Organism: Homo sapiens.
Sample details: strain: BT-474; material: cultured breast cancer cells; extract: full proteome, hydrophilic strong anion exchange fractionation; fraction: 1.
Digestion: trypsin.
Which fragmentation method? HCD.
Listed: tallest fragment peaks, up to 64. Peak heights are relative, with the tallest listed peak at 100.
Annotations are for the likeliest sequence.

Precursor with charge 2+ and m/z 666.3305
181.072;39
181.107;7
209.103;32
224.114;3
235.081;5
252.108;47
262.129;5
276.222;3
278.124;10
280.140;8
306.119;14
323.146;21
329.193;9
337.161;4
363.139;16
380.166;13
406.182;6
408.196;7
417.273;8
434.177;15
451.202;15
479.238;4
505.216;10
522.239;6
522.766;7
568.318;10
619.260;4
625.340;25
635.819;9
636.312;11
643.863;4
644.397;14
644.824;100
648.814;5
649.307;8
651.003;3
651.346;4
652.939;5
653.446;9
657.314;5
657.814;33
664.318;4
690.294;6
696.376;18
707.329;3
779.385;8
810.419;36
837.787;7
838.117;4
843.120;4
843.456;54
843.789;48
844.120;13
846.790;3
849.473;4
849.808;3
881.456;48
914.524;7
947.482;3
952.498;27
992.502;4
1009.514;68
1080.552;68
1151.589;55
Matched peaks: y3 329.19; y6 568.32; y7 625.34; y8 696.38; y9 810.42; y10 881.46; y11 952.50; y12 1009.51; y13 1080.55; y14 1151.59; b1 181.07; b2 252.11; b3 323.15; b4 380.17; b5 451.20; b6 522.24; b7-NH3 619.26; b8-NH3 690.29; a2 224.11; precursor-NH3 2+ 657.81
Matches:
1. (carb)-HAAGAANAGPAAGPR: very strong, 99%
Mods: carbamylation on the N-terminus
Molecular formula: C54H86N22O18
Protein's organism: Homo sapiens
Observed mass: 1330.646 Da